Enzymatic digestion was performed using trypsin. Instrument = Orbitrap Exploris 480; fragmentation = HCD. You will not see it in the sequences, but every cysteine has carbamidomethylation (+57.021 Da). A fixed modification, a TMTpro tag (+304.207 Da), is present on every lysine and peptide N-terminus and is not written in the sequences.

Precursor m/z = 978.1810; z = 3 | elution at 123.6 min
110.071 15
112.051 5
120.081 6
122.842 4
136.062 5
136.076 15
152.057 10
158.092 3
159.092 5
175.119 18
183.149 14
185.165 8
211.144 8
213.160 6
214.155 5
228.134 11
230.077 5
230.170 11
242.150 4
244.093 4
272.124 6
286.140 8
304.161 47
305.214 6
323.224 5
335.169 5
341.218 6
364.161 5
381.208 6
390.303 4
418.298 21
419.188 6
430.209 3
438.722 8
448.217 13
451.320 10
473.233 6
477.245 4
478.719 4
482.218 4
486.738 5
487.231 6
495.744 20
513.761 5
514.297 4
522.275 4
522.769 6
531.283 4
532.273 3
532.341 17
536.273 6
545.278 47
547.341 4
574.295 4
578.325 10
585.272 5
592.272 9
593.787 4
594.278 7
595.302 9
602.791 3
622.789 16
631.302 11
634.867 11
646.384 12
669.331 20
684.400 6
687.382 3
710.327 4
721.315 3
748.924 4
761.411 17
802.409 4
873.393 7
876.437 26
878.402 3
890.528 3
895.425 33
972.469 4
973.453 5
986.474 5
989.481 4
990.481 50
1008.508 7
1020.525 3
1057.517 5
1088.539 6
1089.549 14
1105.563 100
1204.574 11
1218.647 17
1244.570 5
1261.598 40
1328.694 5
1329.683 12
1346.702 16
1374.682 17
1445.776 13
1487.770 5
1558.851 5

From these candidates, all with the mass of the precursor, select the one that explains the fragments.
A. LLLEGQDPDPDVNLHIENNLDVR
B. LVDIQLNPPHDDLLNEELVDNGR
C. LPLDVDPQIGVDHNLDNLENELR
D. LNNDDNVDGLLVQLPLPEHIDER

Selected: D, LNNDDNVDGLLVQLPLPEHIDER. b and y ions matched in the spectrum: 3 for A, 3 for B, 3 for C and 25 for D.

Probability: 0.99
Ion assignments: {"y1+": 175.12, "y2+": 304.16, "y3+": 419.19, "y4+": 532.27, "y5+": 669.33, "y5++": 335.17, "y7+": 895.43, "y7++": 448.22, "y8+": 1008.51, "y9+": 1105.56, "y10+": 1218.65, "y11+": 1346.70, "y12+": 1445.78, "y13+": 1558.85, "b1+": 418.30, "b2+": 532.34, "b3+": 646.38, "b4+": 761.41, "b5+": 876.44, "b6+": 990.48, "b7+": 1089.55, "b8+": 1204.57, "b9+": 1261.60, "b10+": 1374.68, "b11+": 1487.77, "y1-NH3+": 158.09, "y7-NH3+": 878.40, "y9-NH3+": 1088.54, "y11-H2O+": 1328.69, "y11-NH3+": 1329.68, "b6-H2O+": 972.47, "b6-NH3+": 973.45, "b9-NH3+": 1244.57, "a1+": 390.30, "int LP-CO": 183.15, "int LV-CO": 185.17, "int LP": 211.14, "int LV": 213.16, "int QL-CO": 214.16, "int VQ": 228.13, "int ND": 230.08, "int QL": 242.15, "int VDG": 272.12, "int DGL": 286.14, "int LVQ": 341.22, "int PEH": 364.16, "int LPEH": 477.25, "int PLPEH": 574.30, "int PEHID": 592.27, "int PLPEHI": 687.38, "int PEHIDE": 721.32, "H immonium": 110.07, "tag ion": 305.21}